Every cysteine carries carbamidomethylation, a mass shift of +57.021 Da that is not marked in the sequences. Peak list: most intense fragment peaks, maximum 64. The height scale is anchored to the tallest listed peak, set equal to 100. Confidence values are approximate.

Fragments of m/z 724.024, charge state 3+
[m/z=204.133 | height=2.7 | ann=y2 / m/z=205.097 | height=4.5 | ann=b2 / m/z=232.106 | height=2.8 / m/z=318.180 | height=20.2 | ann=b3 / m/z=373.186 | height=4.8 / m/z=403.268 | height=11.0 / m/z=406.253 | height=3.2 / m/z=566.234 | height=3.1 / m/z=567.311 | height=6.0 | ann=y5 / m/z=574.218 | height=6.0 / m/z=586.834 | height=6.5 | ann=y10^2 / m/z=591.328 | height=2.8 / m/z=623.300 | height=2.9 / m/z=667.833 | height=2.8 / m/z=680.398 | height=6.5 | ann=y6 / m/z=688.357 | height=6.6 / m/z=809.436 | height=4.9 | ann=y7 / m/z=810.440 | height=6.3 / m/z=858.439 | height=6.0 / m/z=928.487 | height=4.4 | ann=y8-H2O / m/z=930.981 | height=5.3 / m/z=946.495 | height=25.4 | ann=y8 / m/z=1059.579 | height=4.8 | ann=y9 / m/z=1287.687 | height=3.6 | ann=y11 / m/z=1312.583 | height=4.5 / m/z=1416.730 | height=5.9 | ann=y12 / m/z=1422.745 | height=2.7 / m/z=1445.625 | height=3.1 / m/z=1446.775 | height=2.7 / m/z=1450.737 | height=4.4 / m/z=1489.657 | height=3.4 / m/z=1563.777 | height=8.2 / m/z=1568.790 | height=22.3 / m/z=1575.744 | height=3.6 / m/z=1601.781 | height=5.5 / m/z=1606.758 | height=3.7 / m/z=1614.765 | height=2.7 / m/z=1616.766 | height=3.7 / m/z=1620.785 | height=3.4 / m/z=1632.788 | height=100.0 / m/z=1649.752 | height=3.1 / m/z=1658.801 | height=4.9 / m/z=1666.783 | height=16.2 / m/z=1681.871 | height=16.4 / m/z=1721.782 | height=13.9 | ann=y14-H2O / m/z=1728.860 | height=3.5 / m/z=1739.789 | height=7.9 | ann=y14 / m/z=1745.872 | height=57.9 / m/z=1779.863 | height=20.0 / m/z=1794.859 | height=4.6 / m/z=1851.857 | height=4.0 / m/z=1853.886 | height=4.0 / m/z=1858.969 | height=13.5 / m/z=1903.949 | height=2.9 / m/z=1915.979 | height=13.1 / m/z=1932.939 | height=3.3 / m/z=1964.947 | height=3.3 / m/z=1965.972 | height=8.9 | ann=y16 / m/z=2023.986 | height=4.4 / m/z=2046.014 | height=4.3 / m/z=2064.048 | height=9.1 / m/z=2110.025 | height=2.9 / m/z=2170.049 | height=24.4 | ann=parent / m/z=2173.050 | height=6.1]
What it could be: {"FGIICM[+31.9898]EDLIHEIYTVGK": "fairly high, 90%"}
Mods: dioxidation on M6 | Elemental formula: C97H152N22O30S2 | Cleavages seen: 12 of 17 | From protein: Large ribosomal subunit protein uL30 (Rpl7, P14148) | Location: 204-221 | Residues the ladder does not order: F1-G2, C5-M6, Y14-V16, G17-K18

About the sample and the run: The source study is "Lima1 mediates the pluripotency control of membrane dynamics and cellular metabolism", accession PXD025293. The sample comes from Mus musculus. Recorded for this sample: treatment: proximity-dependent biotinylation of Lima1 interactors; extract: anti-biotin antibody enrichment of biotinylated peptides. Digestion protease: trypsin. Mass spectrometer used: timsTOF Pro. Fragments with a clear isotope pattern were recalculated as singly charged ions.